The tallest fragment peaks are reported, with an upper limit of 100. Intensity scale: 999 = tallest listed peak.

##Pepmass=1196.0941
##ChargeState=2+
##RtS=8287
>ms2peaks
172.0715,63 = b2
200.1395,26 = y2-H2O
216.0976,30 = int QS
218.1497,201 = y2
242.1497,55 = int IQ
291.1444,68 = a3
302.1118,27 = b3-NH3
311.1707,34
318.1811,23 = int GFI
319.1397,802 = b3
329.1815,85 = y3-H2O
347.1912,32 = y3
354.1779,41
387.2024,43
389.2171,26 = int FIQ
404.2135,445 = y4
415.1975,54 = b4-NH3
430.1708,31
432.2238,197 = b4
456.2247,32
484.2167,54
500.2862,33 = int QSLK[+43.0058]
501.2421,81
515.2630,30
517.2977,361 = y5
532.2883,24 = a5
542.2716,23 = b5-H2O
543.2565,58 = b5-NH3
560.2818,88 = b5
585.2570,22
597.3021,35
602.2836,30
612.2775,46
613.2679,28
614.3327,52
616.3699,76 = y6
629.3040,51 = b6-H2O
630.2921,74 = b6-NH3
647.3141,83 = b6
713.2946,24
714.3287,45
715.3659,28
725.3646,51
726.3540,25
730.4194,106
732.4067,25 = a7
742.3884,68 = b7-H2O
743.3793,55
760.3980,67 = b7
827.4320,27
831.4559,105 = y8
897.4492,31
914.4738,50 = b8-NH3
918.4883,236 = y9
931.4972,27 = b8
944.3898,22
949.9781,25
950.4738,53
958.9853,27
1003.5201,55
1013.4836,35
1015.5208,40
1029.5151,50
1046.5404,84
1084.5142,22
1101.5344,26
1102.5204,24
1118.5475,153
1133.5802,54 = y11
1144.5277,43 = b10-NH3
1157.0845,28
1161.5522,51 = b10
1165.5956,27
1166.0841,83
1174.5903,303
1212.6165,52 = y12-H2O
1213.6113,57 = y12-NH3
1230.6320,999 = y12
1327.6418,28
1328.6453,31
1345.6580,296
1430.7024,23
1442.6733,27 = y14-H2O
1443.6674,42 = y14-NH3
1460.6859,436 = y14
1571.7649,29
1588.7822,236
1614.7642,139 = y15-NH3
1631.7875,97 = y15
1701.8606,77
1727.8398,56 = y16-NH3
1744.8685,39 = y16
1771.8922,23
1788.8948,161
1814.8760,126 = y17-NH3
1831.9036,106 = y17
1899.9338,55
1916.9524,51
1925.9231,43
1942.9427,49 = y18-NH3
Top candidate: NGFIQSLK[+43.0058]DDPSQSTNVLGEAK
Est. probability: 90%
PTMs: carbamylation on K8; Elemental formula: C101H163N29O38; Monoisotopic mass: 2390.1714 Da; Precursor mass error: +0.9 ppm; Explained intensity: 66%; Bond coverage: 16 of 21; Protein's organism: Staphylococcus aureus; Measured neutral mass: 2390.174 Da

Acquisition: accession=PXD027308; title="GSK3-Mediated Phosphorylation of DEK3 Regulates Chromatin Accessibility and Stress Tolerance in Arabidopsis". Sample: Arabidopsis thaliana. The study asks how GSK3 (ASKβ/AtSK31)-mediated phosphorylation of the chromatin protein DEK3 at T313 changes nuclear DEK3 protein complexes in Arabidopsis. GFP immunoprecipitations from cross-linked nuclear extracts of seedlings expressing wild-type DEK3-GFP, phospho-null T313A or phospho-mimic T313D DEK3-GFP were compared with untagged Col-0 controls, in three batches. Peptides were produced with trypsin as the protease. Acquisition: HCD on Q Exactive.